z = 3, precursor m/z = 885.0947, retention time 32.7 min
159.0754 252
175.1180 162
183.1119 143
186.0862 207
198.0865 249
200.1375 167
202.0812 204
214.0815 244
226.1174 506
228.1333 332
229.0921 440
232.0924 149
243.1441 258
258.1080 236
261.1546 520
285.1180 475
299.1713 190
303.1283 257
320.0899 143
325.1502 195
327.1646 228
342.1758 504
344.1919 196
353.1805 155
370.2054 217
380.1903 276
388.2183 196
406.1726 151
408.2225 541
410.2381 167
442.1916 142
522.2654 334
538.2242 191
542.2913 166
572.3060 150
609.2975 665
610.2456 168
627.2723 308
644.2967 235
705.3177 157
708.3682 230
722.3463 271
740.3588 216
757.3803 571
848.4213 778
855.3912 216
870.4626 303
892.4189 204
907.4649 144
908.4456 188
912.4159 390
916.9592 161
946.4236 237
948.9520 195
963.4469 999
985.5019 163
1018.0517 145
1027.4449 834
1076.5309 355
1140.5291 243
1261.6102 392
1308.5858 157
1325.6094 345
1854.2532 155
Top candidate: ASGSLNNILDTNKGQIN(+0.98)GM(+15.99)VSNFNK
Estimated confidence: 99%
Modifications: deamidation on N17 and oxidation on M19 | Precursor error: -7.2 ppm | Intensity explained: 73% | Backbone bonds with an ion: 15 of 24 | Taxon: Flavobacterium johnsoniae | Measured neutral mass: 2652.262 Da | Stretches of unproven order: A1-S2, G3-S4, L5-N7, D10-K13, G14-Q15, N24-K25
Assignments: 159.08 b2, 186.09 GQ internal, 198.09 b3-H2O, 200.14 LN-CO internal, 202.08 SN internal, 214.08 SGS-H2O internal, 228.13 LN internal, 229.09 NN internal, 232.09 SGS internal, 243.14 y2-H2O, 261.15 y2, 285.12 b4-H2O, 299.17 GQI internal, 303.13 b4, 320.09 N(+0.98)GM(+15.99) internal, 342.18 LNN internal, 344.19 TNK internal, 408.22 y3, 522.27 y4, 609.30 y5, 627.27 b7-NH3, 644.30 b7, 708.37 y6, 740.36 b8-NH3, 757.38 b8, 848.42 y8-CH4SO, 855.39 y7, 870.46 b9, 892.42 y16(2+), 912.42 y8, 916.96 y17-CH4SO(2+), 948.95 y17(2+), 963.45 y9-CH4SO, 1027.44 y9, 1076.53 y10-CH4SO, 1140.53 y10, 1261.61 y12-CH4SO, 1308.59 y12-NH3, 1325.61 y12

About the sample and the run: The sample analysed here came from Flavobacterium johnsoniae UW101. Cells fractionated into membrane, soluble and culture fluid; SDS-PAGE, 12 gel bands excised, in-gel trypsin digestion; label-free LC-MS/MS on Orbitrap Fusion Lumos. Digested with trypsin. The instrument in this experiment was Orbitrap Fusion Lumos.